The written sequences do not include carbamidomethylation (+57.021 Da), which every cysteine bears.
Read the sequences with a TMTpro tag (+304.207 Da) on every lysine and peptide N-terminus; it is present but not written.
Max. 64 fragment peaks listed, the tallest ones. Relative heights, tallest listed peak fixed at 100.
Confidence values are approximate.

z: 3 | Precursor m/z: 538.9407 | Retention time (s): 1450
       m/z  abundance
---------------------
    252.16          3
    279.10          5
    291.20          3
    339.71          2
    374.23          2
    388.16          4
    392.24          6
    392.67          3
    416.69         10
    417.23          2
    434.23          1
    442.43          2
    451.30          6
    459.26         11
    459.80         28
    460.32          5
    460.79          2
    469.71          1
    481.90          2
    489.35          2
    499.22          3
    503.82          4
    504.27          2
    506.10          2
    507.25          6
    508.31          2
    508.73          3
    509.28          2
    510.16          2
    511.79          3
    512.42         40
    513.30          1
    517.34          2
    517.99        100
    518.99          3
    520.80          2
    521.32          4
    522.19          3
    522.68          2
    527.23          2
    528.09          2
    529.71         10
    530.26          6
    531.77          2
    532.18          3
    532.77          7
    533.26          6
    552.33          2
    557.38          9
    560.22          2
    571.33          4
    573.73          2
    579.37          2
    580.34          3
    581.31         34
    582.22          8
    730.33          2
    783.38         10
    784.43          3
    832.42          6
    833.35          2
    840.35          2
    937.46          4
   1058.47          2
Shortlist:
1. EM(ox)PPGPEPPTSR (99%)
Mass error: -2.6 ppm
Intensity explained: 49%
Cleavages seen: 5 of 11
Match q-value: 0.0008
Precursor neutral mass: 1613.800 Da
Order taken from the database: E1-M2, P6-E7, P8-R12
Marked peaks:
ion	m/z
y5	557.38
y7	783.38
y7^2	392.24
y8	840.35
y9	937.46
y10^2	517.99
b2	581.31
b5	832.42
b5^2	416.69
b7	1058.47
b7^2	529.71
b2 iso1	582.22
y7 iso1	784.43
b5 iso1	833.35

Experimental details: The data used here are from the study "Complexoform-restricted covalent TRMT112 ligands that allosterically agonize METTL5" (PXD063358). Sample organism: Homo sapiens. Sample conditions: strain: Ramos; material: cells; extract: streptavidin enrichment of probe-labelled proteins (protein-directed ABPP); method: TMT multiplex, MS3, Orbitrap; multiplexed conditions: DMSO or competitors FWG-1A, FWG-1B, FWG-2A, FWG-2B (50 µM, 3 h) followed by alkyne probes FWG-3A, FWG-3B, FWG-4A, FWG-4B (10 µM, 1 h); fraction: 04. Proteolytic enzyme: trypsin. The fragmentation method was CID. The fragment scans are low resolution (about ±0.5 m/z).